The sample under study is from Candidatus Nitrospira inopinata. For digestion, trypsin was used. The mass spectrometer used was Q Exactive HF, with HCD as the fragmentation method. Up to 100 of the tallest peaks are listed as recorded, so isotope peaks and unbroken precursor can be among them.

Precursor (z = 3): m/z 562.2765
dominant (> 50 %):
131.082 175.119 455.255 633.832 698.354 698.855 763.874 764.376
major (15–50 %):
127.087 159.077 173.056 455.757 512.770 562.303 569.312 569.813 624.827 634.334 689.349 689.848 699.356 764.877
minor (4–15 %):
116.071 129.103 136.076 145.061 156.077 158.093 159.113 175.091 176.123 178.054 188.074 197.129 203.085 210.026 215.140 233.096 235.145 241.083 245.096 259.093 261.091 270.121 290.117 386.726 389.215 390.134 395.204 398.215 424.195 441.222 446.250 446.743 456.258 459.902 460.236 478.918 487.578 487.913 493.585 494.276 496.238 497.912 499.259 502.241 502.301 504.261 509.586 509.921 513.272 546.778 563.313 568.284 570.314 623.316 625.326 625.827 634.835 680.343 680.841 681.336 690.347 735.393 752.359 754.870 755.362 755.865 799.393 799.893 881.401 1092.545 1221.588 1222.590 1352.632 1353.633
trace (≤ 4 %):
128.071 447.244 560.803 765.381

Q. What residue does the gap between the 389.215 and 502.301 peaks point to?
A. Observed 113.086, residue mass 113.084, matched to leucine or isoleucine (L/I).

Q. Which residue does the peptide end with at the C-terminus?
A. R, that is, arginine.

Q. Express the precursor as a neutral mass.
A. The expression (m/z − 1.00728) × 3 evaluates to 1683.808 Da.

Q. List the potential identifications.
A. SAMEELDHNRIVDR [almost certain]

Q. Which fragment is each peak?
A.
* 131.082 = a2
* 158.093 = y1-NH3
* 159.077 = b2
* 175.091 = AM-CO internal
* 175.119 = y1
* 176.123 = y1 13C
* 203.085 = AM internal
* 233.096 = ME-CO internal
* 241.083 = EE-H2O internal
* 259.093 = EE internal
* 261.091 = ME internal
* 290.117 = b3
* 386.726 = y6++
* 389.215 = y3
* 390.134 = MEE internal
* 446.250 = y7-H2O++
* 446.743 = y7-NH3++
* 447.244 = y7-NH3++ 13C
* 455.255 = y7++
* 455.757 = y7++ 13C
* 456.258 = y7++ 13C2
* 502.301 = y4
* 509.586 = y12+++
* 509.921 = y12+++ 13C
* 512.770 = y8++
* 513.272 = y8++ 13C
* 569.312 = y9++
* 569.813 = y9++ 13C
* 570.314 = y9++ 13C2
* 624.827 = y10-H2O++
* 625.326 = y10-H2O++ 13C
* 625.827 = y10-H2O++ 13C2
* 633.832 = y10++
* 634.334 = y10++ 13C
* 634.835 = y10++ 13C2
* 689.349 = y11-H2O++
* 689.848 = y11-H2O++ 13C
* 690.347 = y11-H2O++ 13C2
* 698.354 = y11++
* 698.855 = y11++ 13C
* 699.356 = y11++ 13C2
* 754.870 = y12-H2O++
* 755.362 = y12-NH3++
* 755.865 = y12-NH3++ 13C
* 763.874 = y12++
* 764.376 = y12++ 13C
* 764.877 = y12++ 13C2
* 765.381 = y12++ 13C3
* 799.393 = y13++
* 799.893 = y13++ 13C